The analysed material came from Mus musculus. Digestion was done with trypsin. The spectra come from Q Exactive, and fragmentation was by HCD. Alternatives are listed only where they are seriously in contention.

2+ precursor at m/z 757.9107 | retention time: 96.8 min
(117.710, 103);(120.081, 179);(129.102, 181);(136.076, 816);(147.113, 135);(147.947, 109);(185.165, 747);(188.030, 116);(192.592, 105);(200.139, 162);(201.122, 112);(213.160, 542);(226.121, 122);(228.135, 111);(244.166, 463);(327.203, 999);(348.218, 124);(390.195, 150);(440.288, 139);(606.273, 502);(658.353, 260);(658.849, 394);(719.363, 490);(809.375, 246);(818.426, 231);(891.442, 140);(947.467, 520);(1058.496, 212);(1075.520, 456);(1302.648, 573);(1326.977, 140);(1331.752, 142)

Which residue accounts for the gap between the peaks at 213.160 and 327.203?
Gap: 114.043 | Match: asparagine (N) | Residue mass: 114.043

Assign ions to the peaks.
y(1) 147.113 | y(3) 390.195 | y(5) 606.273 | y(6) 719.363 | y(7) 818.426 | y(8) 947.467 | y(9) 1075.520 | y(11) 1302.648 | b(2) 213.160 | b(3) 327.203 | b(4) 440.288 | y(1)-H2O 129.102 | y(9)-NH3 1058.496 | a(2) 185.165 | internal-NL-CO 200.139 | internal-LS 201.122 | internal-NL 228.135

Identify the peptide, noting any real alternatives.
IVNLQEVLSENEK
Chance of being right: 0.99
Close rivals: none close

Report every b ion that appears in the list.
b2, b3 and b4.

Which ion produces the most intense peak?
Peak at m/z 327.203, assigned b(3): the first 3 residues (IVN), charge 1+.

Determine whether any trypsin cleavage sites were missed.
Missed cleavages: none.

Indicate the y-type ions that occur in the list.
y1, y3, y5, y6, y7, y8, y9 and y11.